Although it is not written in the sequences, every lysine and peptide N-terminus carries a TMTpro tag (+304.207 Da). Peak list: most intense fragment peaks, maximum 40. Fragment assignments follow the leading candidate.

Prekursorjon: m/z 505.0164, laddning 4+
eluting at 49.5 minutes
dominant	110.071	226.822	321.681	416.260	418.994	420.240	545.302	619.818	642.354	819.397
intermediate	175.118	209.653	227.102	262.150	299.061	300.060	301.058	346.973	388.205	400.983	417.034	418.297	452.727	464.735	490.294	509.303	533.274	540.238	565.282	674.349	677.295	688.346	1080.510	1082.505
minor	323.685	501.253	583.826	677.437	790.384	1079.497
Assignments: 175.118 is y1, 416.260 is y3, 545.302 is y4, 642.354 is y5, 321.681 is y5++, 533.274 is y13+++, 420.240 is b1, 619.818 is b8++, 688.346 is b9++, 1080.510 is y9-H2O, 227.102 is internal-PE, 110.071 is H immonium
Ranked matches:
  DTRLEFGDHPEIQR [probable]
Molecular formula: C81[13C]7H138N24[15N]2O28
Mass error: +0.8 ppm
Share of listed intensity explained: 53%
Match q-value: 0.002

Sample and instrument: The analysed material came from Bdellovibrio bacteriovorus HD100. Recorded for this sample: strain: HD100 and K-12 MG1655; material: cell pellet; genotype: wild type; medium: Ca/HEPES buffer. Protease used: trypsin. Data were collected on Orbitrap Fusion Lumos.